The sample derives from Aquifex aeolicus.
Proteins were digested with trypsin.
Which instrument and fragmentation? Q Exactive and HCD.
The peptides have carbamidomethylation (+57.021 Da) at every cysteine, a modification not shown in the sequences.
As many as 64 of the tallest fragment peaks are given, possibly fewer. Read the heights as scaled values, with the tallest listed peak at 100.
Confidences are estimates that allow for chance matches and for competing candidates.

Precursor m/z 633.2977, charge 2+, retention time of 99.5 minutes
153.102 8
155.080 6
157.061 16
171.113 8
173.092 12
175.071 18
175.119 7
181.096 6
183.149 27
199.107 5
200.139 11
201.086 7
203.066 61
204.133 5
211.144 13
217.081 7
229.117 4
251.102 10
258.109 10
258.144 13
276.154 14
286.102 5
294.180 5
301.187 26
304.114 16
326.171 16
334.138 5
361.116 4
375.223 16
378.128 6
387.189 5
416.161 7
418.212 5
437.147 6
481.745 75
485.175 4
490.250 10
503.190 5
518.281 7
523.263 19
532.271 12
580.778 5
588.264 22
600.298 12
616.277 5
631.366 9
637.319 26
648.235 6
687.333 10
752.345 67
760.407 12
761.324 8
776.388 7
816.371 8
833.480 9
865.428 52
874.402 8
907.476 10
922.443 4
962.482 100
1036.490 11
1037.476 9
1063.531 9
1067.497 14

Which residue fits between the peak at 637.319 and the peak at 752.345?
Subtraction gives 115.026, which matches the residue mass of aspartate (D) (115.027).

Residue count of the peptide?
11 residues long.

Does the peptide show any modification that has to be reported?
Negative.

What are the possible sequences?
SDTPLDFDVEK
Match probability: 0.99

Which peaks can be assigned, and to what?
ion	m/z
y8	962.48
y8 2+	481.75
y6	752.35
b2	203.07
y7	865.43
internal PL-CO	183.15
y5	637.32
internal PLDFD	588.26
y9-H2O 2+	523.26
a2	175.07
y3	375.22
b3	304.11
internal PLD	326.17
y2	276.15
internal PL	211.14
y2-H2O	258.14
y9 2+	532.27
internal PLDFDV	687.33
y4	490.25
y9	1063.53
internal TP-CO	171.11
internal DT	217.08
internal TP-H2O	181.10
internal DFD	378.13
internal TP	199.11
b3-H2O	286.10
y10-H2O 2+	580.78
internal LD	229.12

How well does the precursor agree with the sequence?
From the calculated m/z, 633.2984, an error of -1.2 ppm follows.

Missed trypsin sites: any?
No, none.

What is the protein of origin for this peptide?
Arginine--tRNA ligase (argS, O67068), residues 438 to 448.

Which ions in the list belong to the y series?
y2, y3, y4, y5, y6, y7, y8 and y9.